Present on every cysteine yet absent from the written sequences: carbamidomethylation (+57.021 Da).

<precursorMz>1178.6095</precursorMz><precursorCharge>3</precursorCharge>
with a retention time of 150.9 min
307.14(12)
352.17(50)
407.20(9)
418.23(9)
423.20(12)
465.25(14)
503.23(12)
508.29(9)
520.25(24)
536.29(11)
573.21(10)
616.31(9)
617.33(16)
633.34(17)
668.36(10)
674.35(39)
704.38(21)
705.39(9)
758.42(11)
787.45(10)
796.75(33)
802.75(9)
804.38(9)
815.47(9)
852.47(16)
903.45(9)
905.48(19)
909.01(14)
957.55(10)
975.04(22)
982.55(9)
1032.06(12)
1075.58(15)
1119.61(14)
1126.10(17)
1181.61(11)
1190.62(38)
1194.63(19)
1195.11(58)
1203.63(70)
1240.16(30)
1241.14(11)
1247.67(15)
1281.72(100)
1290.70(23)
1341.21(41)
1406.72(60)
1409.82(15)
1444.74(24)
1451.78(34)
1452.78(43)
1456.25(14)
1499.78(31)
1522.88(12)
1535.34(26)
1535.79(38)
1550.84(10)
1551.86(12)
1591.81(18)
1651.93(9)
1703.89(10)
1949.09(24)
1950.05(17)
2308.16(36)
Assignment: GFFIASVMTTVETSNPEAELKPGLNLLGPIMEK
Confidence: secure, 99%
Modifications: none | Formula: C159H257N37O49S2 | Error: -3.7 ppm | Explained intensity: 45% | Bonds covered: 18 of 32 | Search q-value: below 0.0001 | Order not fixed by the main ion series: G1-F3, P16-A18, E19-L20, P22-L27, P29-I30, M31-K33
Peak annotations: 407.20 [y3]; 617.33 [y5]; 674.35 [y6]; 1281.72 [y12]; 1409.82 [y13]; 1651.93 [y15]; 1949.09 [y18]; 975.04 [y18^2+]; 1032.06 [y19^2+]; 1075.58 [y20^2+]; 1126.10 [y21^2+]; 1190.62 [y22^2+]; 1240.16 [y23^2+]; 1341.21 [y25^2+]; 1406.72 [y26^2+]; 1456.25 [y27^2+]; 1499.78 [y28^2+]; 352.17 [b3]; 465.25 [b4]; 536.29 [b5]; 1181.61 [y22-H2O^2+]; 704.38 [b7-H2O]; 508.29 [a5]; 668.36 [int. PEAELK]

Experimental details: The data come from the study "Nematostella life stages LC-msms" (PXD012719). The sample comes from Nematostella vectensis. Proteins were proteolysed with trypsin. The instrument in this experiment was Q Exactive; ions were fragmented by HCD.